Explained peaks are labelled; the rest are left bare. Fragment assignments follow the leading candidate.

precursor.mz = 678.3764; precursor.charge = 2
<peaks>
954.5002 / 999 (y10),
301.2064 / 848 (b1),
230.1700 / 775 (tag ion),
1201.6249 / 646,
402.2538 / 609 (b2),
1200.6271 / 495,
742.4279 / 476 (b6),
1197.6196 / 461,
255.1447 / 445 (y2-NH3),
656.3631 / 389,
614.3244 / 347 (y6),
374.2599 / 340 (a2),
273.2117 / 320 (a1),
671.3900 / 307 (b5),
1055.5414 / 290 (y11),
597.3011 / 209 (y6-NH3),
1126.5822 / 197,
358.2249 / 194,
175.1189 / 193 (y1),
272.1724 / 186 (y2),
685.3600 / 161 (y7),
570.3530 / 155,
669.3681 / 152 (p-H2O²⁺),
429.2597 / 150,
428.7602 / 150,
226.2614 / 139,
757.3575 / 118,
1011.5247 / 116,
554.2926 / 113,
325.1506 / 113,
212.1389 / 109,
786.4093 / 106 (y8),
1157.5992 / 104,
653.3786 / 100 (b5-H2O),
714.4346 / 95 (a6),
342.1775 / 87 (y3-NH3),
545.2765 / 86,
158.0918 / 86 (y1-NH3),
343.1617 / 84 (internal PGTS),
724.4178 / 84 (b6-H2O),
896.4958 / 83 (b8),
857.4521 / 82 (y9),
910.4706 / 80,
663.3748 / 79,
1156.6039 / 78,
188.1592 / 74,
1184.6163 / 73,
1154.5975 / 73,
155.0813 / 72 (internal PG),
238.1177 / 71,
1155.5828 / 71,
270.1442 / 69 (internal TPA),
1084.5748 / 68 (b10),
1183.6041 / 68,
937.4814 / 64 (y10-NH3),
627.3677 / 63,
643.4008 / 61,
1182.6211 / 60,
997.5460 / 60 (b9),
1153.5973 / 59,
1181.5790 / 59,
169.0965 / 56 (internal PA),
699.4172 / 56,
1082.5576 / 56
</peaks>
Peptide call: (tmt)-ATPATAPGTSPR
Chance of being right: 99%
Chemical formula: C55[13C]4H99N16[15N]O19; Calculated mass: 1354.7408 Da; Error: -1.9 ppm; Share of listed intensity explained: 62%; Source protein: Arf-GAP with GTPase, ANK repeat and PH domain-containing protein 3 (AGAP3, Q96P47); Organism: Homo sapiens

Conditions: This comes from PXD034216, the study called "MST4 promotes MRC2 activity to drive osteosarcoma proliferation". The sample was sourced from Homo sapiens. Sample details: strain: SaOS-2; material: osteosarcoma cells; tmt mix: MST4 overexpression and empty vector control, three replicates each. Proteins were cut into peptides with trypsin. The spectra come from Orbitrap Fusion, and fragmentation was by HCD.